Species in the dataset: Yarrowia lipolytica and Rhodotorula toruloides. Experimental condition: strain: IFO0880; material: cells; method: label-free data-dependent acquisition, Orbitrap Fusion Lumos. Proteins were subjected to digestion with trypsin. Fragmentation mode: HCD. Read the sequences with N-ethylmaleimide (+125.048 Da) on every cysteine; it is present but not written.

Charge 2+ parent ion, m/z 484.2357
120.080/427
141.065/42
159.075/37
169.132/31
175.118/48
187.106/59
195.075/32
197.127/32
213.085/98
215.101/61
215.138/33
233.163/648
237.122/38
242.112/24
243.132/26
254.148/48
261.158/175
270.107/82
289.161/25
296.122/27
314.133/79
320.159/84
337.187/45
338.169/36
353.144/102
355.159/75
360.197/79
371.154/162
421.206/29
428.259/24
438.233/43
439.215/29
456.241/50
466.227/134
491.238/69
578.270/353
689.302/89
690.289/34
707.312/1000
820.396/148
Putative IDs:
- FLESMANR, probability 0.99
Calculated monoisotopic mass: 966.4593 Da; Explained intensity: 68%; Backbone bonds with an ion: 7 of 7; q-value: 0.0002; Precursor neutral mass: 966.457 Da; Termini: one end was not made by the enzyme; Stretches of unproven order: none
Peak identities: imm F = 120.080; y1 = 175.118; internal LE-CO = 215.138; a2 = 233.163; internal LE = 243.132; b2 = 261.158; y2 = 289.161; y3 = 360.197; y4 = 491.238; y5 = 578.270; y6-H2O = 689.302; y6-NH3 = 690.289; y6 = 707.312; y7 = 820.396